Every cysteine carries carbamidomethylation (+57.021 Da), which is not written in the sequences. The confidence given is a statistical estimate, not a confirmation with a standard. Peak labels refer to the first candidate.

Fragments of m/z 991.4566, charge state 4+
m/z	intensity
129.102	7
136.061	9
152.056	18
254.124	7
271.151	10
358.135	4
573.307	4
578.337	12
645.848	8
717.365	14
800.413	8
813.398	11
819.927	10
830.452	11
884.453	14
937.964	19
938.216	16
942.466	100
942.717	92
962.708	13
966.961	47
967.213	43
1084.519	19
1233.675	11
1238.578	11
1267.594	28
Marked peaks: y7+ = 573.307, y9+ = 717.365, y10+ = 830.452, y17++ = 819.927, y18++ = 884.453, b2+ = 271.151, b5+ = 578.337, b12+ = 1233.675, b13++ = 645.848, b16++ = 800.413, b2-NH3+ = 254.124, precursor-H3PO4++++ = 966.961, precursor-H3PO4++++ M+1 = 967.213
Top candidate: NRPPLPAGTNSKGPPDFS(+79.97)S(+79.97)DEEREPTPVLGSGAAAAGR
Posterior probability: 65%
Alternative assignments: NRPPLPAGTNSKGPPDFSS(+79.97)DEEREPT(+79.97)PVLGSGAAAAGR, probability 10%; NRPPLPAGTNSKGPPDFS(+79.97)SDEEREPT(+79.97)PVLGSGAAAAGR, probability 5%
These differ only in where the modification sits.

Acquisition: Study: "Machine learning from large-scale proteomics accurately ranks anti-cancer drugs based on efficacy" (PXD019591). Sampled organism(s): Homo sapiens. Sample details: material: cancer cell line. The proteins had been digested by trypsin. Data acquired on Q Exactive Plus.